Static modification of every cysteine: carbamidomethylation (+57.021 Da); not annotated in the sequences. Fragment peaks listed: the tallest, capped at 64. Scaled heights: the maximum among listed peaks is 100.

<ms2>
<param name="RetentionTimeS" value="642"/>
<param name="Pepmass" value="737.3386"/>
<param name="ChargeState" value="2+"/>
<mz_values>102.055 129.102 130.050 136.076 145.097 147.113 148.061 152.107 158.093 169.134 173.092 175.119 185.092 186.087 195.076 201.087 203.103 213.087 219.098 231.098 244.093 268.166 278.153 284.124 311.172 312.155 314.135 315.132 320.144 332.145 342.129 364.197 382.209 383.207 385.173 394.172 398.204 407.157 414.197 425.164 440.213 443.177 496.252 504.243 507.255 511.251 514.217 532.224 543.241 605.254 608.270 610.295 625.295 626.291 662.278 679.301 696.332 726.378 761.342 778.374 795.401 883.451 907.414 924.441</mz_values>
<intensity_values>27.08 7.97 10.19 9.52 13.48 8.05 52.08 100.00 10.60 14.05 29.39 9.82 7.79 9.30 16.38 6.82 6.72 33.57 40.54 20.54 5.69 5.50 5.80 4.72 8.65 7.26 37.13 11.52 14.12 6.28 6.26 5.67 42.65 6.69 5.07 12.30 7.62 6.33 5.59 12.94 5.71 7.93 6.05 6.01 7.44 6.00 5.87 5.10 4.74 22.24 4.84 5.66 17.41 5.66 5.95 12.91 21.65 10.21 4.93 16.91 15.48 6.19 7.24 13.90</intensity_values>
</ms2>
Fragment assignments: 148.061: y(1), 219.098: y(2), 320.144: y(3), 186.087: b(2), 382.209: b(3), 496.252: b(4), 625.295: b(5), 696.332: b(6), 795.401: b(7), 398.204: b(7)++, 924.441: b(8), 130.050: y(1)-H2O, 201.087: y(2)-H2O, 532.224: y(5)-H2O, 364.197: b(3)-H2O, 608.270: b(5)-NH3, 679.301: b(6)-NH3, 778.374: b(7)-NH3, 907.414: b(8)-NH3, 504.243: b(9)-H2O++, 158.093: a(2), 314.135: internal-TET-H2O, 315.132: internal-NEA, 332.145: internal-TET, 414.197: internal-NEAV, 440.213: internal-K[Crotonyl]NE, 511.251: internal-AK[Crotonyl]NE, 102.055: imm E
Peptide call: NAK[Crotonyl]NEAVETETAE - 99%
PTMs: crotonylation on K3 | Measured neutral mass: 1472.663 Da | Residues whose order the peaks leave open: N1-A2, T9-E10

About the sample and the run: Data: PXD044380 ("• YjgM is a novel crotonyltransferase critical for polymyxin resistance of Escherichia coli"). Sample species: Escherichia coli. Experimental condition: material: whole-cell protein; genotype: wild type; extract: crotonyl-lysine peptide enrichment. The digest was prepared with trypsin. Recorded with HCD fragmentation (instrument: Q Exactive).